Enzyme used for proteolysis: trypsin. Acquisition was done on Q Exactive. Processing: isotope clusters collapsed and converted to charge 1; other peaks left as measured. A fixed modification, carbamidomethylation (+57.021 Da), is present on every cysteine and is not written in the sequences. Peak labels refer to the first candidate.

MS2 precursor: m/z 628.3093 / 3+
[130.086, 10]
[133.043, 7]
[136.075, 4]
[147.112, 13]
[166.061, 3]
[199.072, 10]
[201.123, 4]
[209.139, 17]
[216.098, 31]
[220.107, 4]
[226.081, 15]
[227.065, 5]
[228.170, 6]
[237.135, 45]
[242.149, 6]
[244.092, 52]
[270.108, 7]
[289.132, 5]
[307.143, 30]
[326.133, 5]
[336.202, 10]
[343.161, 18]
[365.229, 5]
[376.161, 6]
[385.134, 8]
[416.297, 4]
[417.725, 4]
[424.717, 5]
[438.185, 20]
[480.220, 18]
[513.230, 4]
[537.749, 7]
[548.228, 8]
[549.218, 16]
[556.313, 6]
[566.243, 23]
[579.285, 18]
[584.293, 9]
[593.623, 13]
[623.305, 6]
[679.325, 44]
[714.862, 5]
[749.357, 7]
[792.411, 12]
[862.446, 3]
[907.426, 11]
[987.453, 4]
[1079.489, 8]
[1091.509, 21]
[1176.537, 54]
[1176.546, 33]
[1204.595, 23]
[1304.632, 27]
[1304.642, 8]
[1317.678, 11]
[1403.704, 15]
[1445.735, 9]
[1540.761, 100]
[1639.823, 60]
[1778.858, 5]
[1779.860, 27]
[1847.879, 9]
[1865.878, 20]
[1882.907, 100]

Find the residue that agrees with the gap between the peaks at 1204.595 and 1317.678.
A residue mass of 113.084, that of leucine or isoleucine (L/I), matches the observed gap of 113.083.

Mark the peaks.
130.09  y1-17
133.04  imm. C(cam)
147.11  y1
209.14  internal VH-28
216.10  a2
226.08  b2-18
227.07  b2-17
228.17  internal VK
237.14  internal VH
242.15  internal IQ
244.09  b2
270.11  internal PGD
289.13  y2-18
307.14  y2
326.13  b3-17
336.20  internal VHV
343.16  b3
365.23  internal HVK
385.13  internal PGDD
438.19  y3
480.22  b4
537.75  b10-17^2
548.23  y4-18
549.22  y4-17
566.24  y4
579.29  b5
679.33  y5
714.86  b13-17^2
792.41  y6
1079.49  y9
1091.51  b10
1176.54  y10
1204.60  b11
1304.63  y11
1317.68  b12
1403.70  y12
1445.74  b13
1540.76  y13
1639.82  y14
1882.91  p

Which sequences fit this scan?
NEVHVKPGDDIIQMCK, probability 99%

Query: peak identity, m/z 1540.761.
Peak m/z 1540.761 -> y13: the last 13 residues (HVKPGDDIIQMCK), charge 1+.

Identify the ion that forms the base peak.
The peak at m/z 1540.761 comes from y13, that is, the last 13 residues (HVKPGDDIIQMCK), charge 1+.

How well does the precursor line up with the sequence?
Taking 628.3098 as the calculated m/z, the error equals -0.9 ppm.

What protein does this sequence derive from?
DOMON domain-containing protein (NEMVEDRAFT_v1g93717, A7RU62), residues 405 to 420.